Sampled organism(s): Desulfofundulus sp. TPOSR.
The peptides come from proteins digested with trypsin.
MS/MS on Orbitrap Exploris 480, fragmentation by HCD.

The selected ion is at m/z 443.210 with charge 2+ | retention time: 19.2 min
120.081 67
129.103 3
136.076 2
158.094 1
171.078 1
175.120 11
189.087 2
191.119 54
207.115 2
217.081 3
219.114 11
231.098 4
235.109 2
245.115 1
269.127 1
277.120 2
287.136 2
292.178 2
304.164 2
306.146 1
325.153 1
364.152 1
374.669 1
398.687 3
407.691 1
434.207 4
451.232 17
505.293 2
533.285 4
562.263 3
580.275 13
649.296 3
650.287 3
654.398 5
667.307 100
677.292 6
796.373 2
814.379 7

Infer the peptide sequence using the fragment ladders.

The precursor ion at m/z 443.210 carries charge 2+, so its neutral mass is 884.405 Da.

y ladder, starting at 19.018 for water plus a proton, read from the C-terminus:
y1 175.120: +156.102 = R
y2 304.164: +129.044 = E
y3 451.232: +147.068 = F
y4 580.275: +129.043 = E
y5 667.307: +87.032 = S
y6 814.379: +147.072 = F
Gap between the last y ion and the whole peptide (MH+): 71.03 = A

Stepping through the b ions from the N-terminus, beginning from a proton (1.007):
b2 219.114: +218.107 = a gap, perhaps A + F
b3 306.146: +87.032 = S

matched_peptide = AFSEFER; calculated_mass = 884.403 Da.

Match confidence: 99%
Fragment annotation:
| m/z | ion |
|---|---|
| 120.081 | Imm-F |
| 158.094 | y1-17 |
| 175.120 | y1 |
| 189.087 | int. SE-28 |
| 191.119 | a2 |
| 207.115 | int. FS-28 |
| 217.081 | int. SE |
| 219.114 | b2 |
| 235.109 | int. FS |
| 277.120 | int. EF |
| 287.136 | y2-17 |
| 304.164 | y2 |
| 306.146 | b3 |
| 325.153 | y5-18^2 |
| 364.152 | int. FSE |
| 398.687 | y6-18^2 |
| 407.691 | y6^2 |
| 434.207 | precursor-18^2 |
| 451.232 | y3 |
| 562.263 | y4-18 |
| 580.275 | y4 |
| 649.296 | y5-18 |
| 650.287 | y5-17 |
| 667.307 | y5 |
| 796.373 | y6-18 |
| 814.379 | y6 |